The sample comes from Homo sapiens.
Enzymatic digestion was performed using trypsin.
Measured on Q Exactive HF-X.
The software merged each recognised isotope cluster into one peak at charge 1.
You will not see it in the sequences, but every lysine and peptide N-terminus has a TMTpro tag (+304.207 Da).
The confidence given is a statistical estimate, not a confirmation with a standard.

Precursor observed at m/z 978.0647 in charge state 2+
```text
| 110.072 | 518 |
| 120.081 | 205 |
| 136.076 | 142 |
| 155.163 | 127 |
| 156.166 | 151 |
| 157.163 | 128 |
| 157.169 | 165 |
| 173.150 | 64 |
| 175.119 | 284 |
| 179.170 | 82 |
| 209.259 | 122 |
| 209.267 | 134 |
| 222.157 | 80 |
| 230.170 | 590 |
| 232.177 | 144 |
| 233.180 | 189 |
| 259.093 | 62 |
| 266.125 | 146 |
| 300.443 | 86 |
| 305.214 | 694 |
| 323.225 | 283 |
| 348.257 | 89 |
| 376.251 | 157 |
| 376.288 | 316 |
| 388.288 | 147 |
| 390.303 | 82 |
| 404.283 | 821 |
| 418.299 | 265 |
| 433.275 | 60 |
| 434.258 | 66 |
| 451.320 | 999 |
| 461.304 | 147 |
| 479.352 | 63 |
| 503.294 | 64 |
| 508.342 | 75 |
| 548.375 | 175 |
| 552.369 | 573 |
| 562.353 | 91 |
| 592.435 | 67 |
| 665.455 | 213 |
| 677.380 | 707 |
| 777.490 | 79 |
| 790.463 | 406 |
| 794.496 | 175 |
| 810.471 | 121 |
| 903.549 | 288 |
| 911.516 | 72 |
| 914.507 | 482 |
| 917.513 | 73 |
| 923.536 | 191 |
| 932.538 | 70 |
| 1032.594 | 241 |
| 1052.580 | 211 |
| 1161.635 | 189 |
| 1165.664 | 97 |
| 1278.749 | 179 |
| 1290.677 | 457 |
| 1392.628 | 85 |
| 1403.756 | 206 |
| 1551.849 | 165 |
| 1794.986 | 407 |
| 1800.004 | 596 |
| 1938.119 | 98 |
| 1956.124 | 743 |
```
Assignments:
mz,ion
259.093,int EE
305.214,tag ion
376.288,a1
404.283,b1
451.320,y1
461.304,b2
552.369,y2
562.353,b3
665.455,y3
677.380,b4
790.463,b5
794.496,y4
903.549,b6
923.536,y5
1032.594,b7
1052.580,y6
1161.635,b8
1165.664,y7
1278.749,y8
1290.677,b9
1403.756,b10
1551.849,y11
Sequence: VGTDLLEEEITK
Chance of being right: 99%
Modifications: only the fixed ones | Elemental formula: C74[13C]14H149N15[15N]4O29 | Calculated mass: 1954.1120 Da | Error: +1.5 ppm | Explained intensity: 49% | Bond coverage: 11 of 11 | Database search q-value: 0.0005 | Organism: Homo sapiens | Observed mass: 1954.115 Da | Order taken from the database: none